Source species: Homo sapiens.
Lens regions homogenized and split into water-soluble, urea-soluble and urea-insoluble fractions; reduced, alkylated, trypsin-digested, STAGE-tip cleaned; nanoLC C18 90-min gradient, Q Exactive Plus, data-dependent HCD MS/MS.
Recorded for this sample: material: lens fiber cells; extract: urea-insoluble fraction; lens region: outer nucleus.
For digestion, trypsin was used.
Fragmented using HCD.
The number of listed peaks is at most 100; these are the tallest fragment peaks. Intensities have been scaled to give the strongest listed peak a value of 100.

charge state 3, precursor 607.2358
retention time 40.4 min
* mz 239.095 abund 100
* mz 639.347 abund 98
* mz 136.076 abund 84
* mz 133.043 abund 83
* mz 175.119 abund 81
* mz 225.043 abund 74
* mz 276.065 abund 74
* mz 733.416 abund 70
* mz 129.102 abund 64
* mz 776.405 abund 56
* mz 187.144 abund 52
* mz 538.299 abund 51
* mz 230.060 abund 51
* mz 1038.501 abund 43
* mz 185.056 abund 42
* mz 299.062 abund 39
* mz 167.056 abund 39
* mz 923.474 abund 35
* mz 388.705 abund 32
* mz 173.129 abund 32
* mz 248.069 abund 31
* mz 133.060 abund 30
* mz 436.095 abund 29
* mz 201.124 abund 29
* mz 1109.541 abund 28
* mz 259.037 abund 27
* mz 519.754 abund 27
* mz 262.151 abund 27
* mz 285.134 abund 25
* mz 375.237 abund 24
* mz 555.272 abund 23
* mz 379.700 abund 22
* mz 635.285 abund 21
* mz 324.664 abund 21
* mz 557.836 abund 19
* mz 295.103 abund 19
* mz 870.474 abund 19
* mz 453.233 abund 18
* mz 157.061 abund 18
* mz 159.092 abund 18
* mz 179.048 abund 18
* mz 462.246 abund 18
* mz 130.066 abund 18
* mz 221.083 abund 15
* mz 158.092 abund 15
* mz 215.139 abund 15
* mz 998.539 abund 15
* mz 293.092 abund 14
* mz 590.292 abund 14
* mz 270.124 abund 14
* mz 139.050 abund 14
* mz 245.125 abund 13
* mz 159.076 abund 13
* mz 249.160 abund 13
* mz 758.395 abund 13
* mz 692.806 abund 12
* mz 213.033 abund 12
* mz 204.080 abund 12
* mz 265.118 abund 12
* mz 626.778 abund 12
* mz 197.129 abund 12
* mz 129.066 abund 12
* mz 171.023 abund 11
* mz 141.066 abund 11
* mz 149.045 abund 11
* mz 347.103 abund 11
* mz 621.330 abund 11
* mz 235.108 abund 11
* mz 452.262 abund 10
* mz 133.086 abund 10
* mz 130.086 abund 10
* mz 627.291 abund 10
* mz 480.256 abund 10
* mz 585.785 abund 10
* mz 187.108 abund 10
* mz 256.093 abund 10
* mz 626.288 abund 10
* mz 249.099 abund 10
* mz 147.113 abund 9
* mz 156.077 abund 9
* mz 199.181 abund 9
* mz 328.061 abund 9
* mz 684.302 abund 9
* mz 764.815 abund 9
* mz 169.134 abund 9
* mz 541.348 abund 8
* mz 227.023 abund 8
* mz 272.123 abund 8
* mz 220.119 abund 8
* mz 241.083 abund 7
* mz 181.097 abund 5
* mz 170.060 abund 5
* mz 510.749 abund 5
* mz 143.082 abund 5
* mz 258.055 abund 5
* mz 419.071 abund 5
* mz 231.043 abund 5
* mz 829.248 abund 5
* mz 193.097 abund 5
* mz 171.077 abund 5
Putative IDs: {"C[Carbamidomethyl]DC[Carbamidomethyl]DC[Carbamidomethyl]ADFHTYLSR": "99%"}
Elemental formula: C73H106N22O27S3; Error: +5.3 ppm; Explained intensity: 47%; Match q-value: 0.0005; Source protein: Gamma-crystallin S (CRYGS, P22914); Protein positions: 23-36; Observed mass: 1818.686 Da; Cleavage: one end was not made by the enzyme; Residues whose order the peaks leave open: C1-D2
What each peak is: 175.119 y1, 262.151 y2, 375.237 y3, 538.299 y4, 639.347 y5, 776.405 y6, 388.705 y6++, 923.474 y7, 1038.501 y8, 519.754 y8++, 1109.541 y9, 555.272 y9++, 635.285 y10++, 692.806 y11++, 276.065 b2, 436.095 b3, 158.092 y1-NH3, 245.125 y2-NH3, 621.330 y5-H2O, 758.395 y6-H2O, 379.700 y6-H2O++, 453.233 y7-H2O++, 510.749 y8-H2O++, 626.288 y10-H2O++, 626.778 y10-NH3++, 258.055 b2-H2O, 133.043 a1, 248.069 a2, 173.129 int LS-CO, 201.124 int LS, 265.118 int TY, 285.134 int FH, 347.103 int DC[Carbamidomethyl]A, 136.076 imm Y